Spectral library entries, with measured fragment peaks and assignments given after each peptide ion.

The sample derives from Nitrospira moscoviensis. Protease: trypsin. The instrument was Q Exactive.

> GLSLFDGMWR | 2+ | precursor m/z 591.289
(84.081,59) (86.097,999)(imm L/I) (101.071,34) (104.053,43)(imm M) (110.071,98) (115.087,36) (120.080,221)(imm F) (129.102,74) (130.065,154) (130.086,54)
(132.081,61) (136.075,53) (143.117,349)(a2) (147.112,96) (155.117,87) (159.091,139)(imm W) (170.059,45) (171.112,157)(b2) (173.128,193)(int LS-CO) (175.118,179)(y1)
(185.164,37) (199.179,120) (201.122,74)(int LS) (203.120,85) (209.050,34) (216.113,37) (227.174,85) (240.133,139)(b3-H2O) (258.144,140)(b3) (325.221,37)
(344.169,44)(y2-NH3) (549.259,261)(y4) (664.285,112)(y5) (665.278,34) (694.386,36) (773.459,36) (811.353,226)(y6) (924.427,35) (1011.450,93) (1105.889,35)
Match confidence: confident, 99%

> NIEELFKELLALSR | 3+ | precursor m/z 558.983
(120.081,312)(imm F) (129.102,496) (130.064,205) (133.085,145) (136.075,107) (147.111,122) (155.117,219) (157.132,140) (170.059,104) (173.091,146)
(175.118,237)(y1) (183.112,194) (183.148,119) (187.070,164) (200.138,999)(a2) (201.086,179) (201.122,156) (211.142,132) (215.139,101) (227.101,199)
(228.133,199)(b2) (241.080,104) (258.106,152) (259.090,212) (261.154,121) (262.150,113)(y2) (278.151,152) (340.186,324) (372.174,118)(int IEE) (375.233,126)(y3)
(446.271,430)(y4) (471.224,301) (494.227,144) (584.308,310) (593.294,103) (672.441,247)(y6) (781.348,219) (801.479,432)(y7) (929.570,199)(y8) (1076.636,124)(y9)
Match confidence: confident, 99%